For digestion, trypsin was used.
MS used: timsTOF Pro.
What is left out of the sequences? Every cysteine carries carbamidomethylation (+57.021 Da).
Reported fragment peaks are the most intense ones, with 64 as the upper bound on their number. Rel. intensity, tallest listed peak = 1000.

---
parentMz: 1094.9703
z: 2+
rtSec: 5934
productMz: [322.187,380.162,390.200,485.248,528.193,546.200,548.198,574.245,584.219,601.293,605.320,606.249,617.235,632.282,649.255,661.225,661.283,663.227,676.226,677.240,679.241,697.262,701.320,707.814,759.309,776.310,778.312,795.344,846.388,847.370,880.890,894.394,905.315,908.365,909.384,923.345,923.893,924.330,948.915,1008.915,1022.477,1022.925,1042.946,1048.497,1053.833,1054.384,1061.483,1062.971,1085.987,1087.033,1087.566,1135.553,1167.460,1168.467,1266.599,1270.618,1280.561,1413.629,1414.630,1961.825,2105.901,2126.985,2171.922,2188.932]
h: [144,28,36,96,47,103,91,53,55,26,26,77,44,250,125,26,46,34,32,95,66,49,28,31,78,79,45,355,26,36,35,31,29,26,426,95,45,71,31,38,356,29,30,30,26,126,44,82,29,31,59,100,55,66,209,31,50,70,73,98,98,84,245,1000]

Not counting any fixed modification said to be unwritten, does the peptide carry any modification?
Yes, specifically oxidation on M8 and oxidation on M14.

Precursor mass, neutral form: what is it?
The expression (m/z − 1.00728) × 2 evaluates to 2187.926 Da.

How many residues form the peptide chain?
The peptide has 17 residues.

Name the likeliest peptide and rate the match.
- DLDSDMVM(ox)MLINYM(ox)YFR	99%

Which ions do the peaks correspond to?
2188.932 is parent | 909.384 is y(6) | 1022.477 is y(7) | 795.344 is y(5) | 632.282 is y(4) | 1266.599 is y(9) | 322.187 is y(2) | 1054.384 is b(9) | 546.200 is b(5) | 1135.553 is y(8) | 485.248 is y(3) | 677.240 is b(6) | 923.345 is b(8) | 1062.971 is parent-CH4SO²⁺ | 776.310 is b(7) | 1414.630 is y(10) M+1 | 1413.629 is y(10) | 1168.467 is b(10) M+1 | 1167.460 is b(10) | 1280.561 is b(11) | 528.193 is b(5)-H2O | 778.312 is y(5)-NH3

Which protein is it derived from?
Alpha-1-antitrypsin homolog (LOC113121172, A0A6P6RNI1, Carassius auratus), residues 208 to 224; the same sequence is also encoded elsewhere (other genes: 4).